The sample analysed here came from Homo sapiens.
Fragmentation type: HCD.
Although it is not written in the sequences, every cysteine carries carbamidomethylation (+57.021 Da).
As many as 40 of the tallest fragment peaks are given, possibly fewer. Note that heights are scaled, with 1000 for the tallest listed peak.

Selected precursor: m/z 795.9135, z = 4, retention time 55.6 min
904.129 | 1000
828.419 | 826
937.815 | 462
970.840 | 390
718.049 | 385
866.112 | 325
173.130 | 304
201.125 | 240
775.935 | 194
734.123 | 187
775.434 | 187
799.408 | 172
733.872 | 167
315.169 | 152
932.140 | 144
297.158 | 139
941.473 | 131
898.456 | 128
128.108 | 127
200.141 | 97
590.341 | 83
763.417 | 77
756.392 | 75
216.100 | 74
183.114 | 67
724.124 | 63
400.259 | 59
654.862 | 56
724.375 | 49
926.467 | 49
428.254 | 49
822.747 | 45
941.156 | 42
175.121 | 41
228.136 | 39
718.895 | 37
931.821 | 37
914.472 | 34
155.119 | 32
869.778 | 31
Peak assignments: 175.12 (y1), 763.42 (y7), 590.34 (y10(2+)), 654.86 (y11(2+)), 718.90 (y12(2+)), 775.43 (y13(2+)), 718.05 (y18(3+)), 756.39 (y19(3+)), 799.41 (y20(3+)), 828.42 (y21(3+)), 866.11 (y22(3+)), 775.94 (y13(2+)+i)
Possible peptides:
1) IRVTN(+0.98)LSEDTRETDLQELFRPFGSISR - moderate, 65%
2) IRVTNLSEDTRETDLQELFRPFGSISR isolated at M+1 - very low, 20%
3) another sequence or form - very low, 15%
A deamidated peptide is hard to tell from a heavier isotope of the unmodified one.
Source protein: Eukaryotic translation initiation factor 3 subunit G (EIF3G, O75821)
Location: 241-267